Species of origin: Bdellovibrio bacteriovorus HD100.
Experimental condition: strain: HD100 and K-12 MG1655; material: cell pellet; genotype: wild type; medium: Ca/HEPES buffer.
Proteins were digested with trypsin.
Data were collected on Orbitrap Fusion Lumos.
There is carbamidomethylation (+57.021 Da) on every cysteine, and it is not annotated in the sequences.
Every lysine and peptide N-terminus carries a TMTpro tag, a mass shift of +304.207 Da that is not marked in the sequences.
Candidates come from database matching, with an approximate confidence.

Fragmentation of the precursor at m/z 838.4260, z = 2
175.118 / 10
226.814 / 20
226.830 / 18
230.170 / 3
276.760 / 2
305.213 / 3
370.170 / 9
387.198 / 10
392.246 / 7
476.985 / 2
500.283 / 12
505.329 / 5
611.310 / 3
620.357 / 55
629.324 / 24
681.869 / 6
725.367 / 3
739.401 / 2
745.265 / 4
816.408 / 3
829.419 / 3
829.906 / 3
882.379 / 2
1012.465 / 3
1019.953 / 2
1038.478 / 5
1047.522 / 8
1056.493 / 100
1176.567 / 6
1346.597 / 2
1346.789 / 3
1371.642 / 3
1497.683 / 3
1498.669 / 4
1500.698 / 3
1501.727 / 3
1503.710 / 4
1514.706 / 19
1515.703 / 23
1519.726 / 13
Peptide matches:
  SLDPTNDELPDR [near certain, 99%]
Theoretical neutral mass: 1674.8385 Da | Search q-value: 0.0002 | Protein: FHA domain-containing protein (Bd0474, Q6MQJ2) | Position in protein: 595-606 | Protein's organism: Bdellovibrio bacteriovorus | Precursor neutral mass: 1674.837 Da
Ion assignments:
- y9, 1056.493
- b3, 620.357
- y5, 629.324
- y4, 500.283
- y1, 175.118
- y3, 387.198
- y3-NH3, 370.170
- b7, 1047.522
- b1, 392.246
- b8, 1176.567
- b2, 505.329
- y9-H2O, 1038.478
- b11, 1501.727
- parent-H2O 2+, 829.419
- tag ion, 305.213
- y5-H2O, 611.310
- parent-NH3 2+, 829.906